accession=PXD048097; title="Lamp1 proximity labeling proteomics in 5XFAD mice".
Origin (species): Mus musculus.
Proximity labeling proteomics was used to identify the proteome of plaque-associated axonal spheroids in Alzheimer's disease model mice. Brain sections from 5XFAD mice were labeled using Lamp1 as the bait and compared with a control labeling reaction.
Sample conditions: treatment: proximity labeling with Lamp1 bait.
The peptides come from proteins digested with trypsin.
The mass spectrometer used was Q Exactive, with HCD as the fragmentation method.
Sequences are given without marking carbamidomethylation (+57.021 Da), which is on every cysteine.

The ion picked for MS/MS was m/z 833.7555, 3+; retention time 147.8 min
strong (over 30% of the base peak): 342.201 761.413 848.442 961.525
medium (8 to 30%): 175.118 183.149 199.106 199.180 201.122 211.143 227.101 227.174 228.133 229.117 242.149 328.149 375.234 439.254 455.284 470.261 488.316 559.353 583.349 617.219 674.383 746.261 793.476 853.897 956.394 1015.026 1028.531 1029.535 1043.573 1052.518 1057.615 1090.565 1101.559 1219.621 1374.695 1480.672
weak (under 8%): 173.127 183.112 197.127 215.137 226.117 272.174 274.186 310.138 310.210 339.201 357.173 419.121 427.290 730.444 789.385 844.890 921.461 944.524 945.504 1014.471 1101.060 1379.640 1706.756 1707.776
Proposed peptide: LDIIQPLPETCEEISSDALTVR
P(correct): 90%
Mods: only the fixed ones | Calculated mass: 2498.2574 Da | Bonds covered: 18 of 21 | Source protein: Vacuolar protein sorting-associated protein 41 homolog (Vps41, Q5KU39) | Protein positions: 303-324 | Observed mass: 2498.245 Da | Order taken from the database: L1-D2, P6-L7, P8-E9
Fragment ions: 175.12: y1, 183.15: int. PL-CO, 197.13: int. LT-H2O, 199.11: int. PE-CO, 199.18: int. II-CO, 201.12: a2, 211.14: int. PL, 215.14: int. LT, 226.12: int. QP, 227.10: int. PE, 227.17: int. II, 229.12: b2, 242.15: int. IQ, 274.19: y2, 310.14: int. PET-H2O, 328.15: int. PET, 339.20: int. IQP, 342.20: b3, 375.23: y3, 419.12: int. CEE, 427.29: a4, 455.28: b4, 470.26: int. DIIQ, 488.32: y4, 559.35: y5, 583.35: b5, 617.22: int. PETCE, 674.38: y6, 746.26: int. PETCEE, 761.41: y7, 793.48: b7, 844.89: y15-H2O++, 848.44: y8, 853.90: y15++, 961.53: y9, 1014.47: y18-NH3++, 1090.57: y10, 1219.62: y11, 1379.64: y12, 1480.67: y13